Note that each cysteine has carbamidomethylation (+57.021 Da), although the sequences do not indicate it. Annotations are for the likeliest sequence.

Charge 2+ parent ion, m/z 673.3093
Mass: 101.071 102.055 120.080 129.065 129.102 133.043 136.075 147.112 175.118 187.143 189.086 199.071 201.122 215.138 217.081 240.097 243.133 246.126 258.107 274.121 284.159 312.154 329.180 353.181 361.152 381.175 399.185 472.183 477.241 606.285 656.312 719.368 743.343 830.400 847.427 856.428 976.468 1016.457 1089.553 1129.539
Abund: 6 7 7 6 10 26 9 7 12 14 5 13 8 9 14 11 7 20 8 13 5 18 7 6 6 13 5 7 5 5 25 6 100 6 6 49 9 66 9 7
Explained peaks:
175.12  y(1)
656.31  y(5)
743.34  y(6)
856.43  y(7)
1016.46  y(8)
1129.54  y(9)
217.08  b(2)
199.07  b(2)-H2O
312.15  b(3)-H2O
472.18  b(4)-H2O
102.06  a(1)
189.09  a(2)
201.12  int SI
246.13  int IC-CO
274.12  int IC
361.15  int SIC
120.08  F immonium
133.04  C(cam) immonium
136.08  Y immonium
Hits:
#1 ESICISGNFYR (prob. 99%)
Mods: only the fixed ones
Molecular formula: C58H88N16O19S
Calculated monoisotopic mass: 1344.6132 Da
Error: -6.8 ppm
Bonds covered: 6 of 10
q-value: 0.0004
Source protein: Large ribosomal subunit protein uL13 (LOC116306645, A0A6P8IZI8)
Measured neutral mass: 1344.604 Da

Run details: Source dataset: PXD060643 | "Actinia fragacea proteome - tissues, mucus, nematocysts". Sample organism: Actinia fragacea. Experimental condition: extract: SDT buffer protein extract, trypsin digest. Proteins were cut into peptides with trypsin. Instrument = Q Exactive HF; fragmentation = HCD.